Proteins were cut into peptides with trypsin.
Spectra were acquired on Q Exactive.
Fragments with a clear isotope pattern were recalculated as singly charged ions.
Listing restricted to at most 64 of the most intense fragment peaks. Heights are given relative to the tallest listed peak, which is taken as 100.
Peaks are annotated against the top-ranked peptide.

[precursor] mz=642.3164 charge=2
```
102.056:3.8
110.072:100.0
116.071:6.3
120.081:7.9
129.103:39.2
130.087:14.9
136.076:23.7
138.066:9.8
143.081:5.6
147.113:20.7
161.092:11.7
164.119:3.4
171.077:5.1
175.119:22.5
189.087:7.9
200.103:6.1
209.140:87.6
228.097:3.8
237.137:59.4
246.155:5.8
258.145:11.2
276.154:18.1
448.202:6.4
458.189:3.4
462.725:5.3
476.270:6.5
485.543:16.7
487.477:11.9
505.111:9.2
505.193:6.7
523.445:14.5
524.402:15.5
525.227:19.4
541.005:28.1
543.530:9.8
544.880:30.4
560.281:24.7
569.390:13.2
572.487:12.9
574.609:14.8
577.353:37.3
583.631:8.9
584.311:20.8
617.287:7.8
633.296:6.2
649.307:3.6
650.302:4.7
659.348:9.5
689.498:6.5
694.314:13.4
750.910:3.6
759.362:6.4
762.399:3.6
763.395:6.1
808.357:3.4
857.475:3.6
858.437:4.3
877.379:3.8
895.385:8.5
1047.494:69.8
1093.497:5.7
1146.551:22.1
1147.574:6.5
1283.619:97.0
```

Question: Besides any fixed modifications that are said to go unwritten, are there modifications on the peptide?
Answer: No modification to report.

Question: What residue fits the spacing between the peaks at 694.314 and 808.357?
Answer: Gap: 114.043 | Match: asparagine (N) | Residue mass: 114.043

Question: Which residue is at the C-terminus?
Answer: K, that is, lysine.

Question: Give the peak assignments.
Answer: y1+ +K = 147.113, y2+ +E = 276.154, y4+ +SL = 476.270, y9+ = 1047.494, y10+ +V = 1146.551, b2+ +HV = 237.137, b6+ = 694.314, b7+ +N = 808.357, b8+ +S = 895.385, b8++ = 448.202, y1-H2O+ = 129.103, y1-NH3+ = 130.087, y2-H2O+ = 258.145, b8-H2O+ = 877.379, a2+ = 209.140, parent+ = 1283.619, VDEN internal = 458.189, Imm-E = 102.056, Imm-H = 110.072

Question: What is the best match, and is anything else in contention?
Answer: HVDENVNSLEK
Match probability: 0.99

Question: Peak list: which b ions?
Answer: b2, b6, b7 and b8.

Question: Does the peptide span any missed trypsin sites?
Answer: No site was missed.

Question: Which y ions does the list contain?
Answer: y1, y2, y4, y9 and y10.